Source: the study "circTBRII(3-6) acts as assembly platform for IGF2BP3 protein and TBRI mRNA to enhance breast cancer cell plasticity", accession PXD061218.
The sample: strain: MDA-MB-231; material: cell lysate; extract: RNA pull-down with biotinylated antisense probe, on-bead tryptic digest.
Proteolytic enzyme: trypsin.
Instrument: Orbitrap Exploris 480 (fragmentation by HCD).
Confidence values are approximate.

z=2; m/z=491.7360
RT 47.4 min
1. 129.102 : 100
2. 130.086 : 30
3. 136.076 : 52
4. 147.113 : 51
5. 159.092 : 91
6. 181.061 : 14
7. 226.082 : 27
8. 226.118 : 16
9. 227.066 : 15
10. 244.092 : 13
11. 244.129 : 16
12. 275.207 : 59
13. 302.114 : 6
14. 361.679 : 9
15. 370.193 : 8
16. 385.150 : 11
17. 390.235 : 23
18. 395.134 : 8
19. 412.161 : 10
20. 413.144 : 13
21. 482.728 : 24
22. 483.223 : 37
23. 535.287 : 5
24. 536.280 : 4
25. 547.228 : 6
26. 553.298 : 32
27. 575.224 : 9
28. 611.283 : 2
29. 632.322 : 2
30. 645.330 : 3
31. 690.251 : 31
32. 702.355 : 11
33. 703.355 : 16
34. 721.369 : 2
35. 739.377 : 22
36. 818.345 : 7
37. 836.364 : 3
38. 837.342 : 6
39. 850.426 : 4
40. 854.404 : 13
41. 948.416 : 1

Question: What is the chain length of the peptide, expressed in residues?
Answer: A total of 7 residues.

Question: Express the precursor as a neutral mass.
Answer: A neutral mass of 981.457 Da follows from (m/z − 1.00728) × 2.

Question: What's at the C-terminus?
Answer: K = lysine.

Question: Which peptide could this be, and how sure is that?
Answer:
  QDWYDKK | 0.99

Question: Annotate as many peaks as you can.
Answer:
m/z 129.102: y1-H2O
m/z 130.086: y1-NH3
m/z 136.076: imm Y
m/z 147.113: y1
m/z 159.092: imm W
m/z 226.082: b2-H2O
m/z 227.066: b2-NH3
m/z 244.092: b2
m/z 244.129: DK internal
m/z 275.207: y2
m/z 302.114: DW internal
m/z 361.679: y5-NH3++
m/z 370.193: y5++
m/z 390.235: y3
m/z 412.161: b3-H2O
m/z 413.144: b3-NH3
m/z 482.728: precursor-H2O++
m/z 483.223: precursor-NH3++
m/z 535.287: y4-H2O
m/z 553.298: y4
m/z 575.224: b4-H2O
m/z 690.251: b5-H2O
m/z 721.369: y5-H2O
m/z 739.377: y5
m/z 818.345: b6-H2O
m/z 836.364: b6
m/z 854.404: y6

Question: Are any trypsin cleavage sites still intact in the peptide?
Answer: After K6; 1 in total.

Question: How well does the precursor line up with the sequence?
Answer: m/z calculated: 491.7351. Resulting error: +1.9 ppm.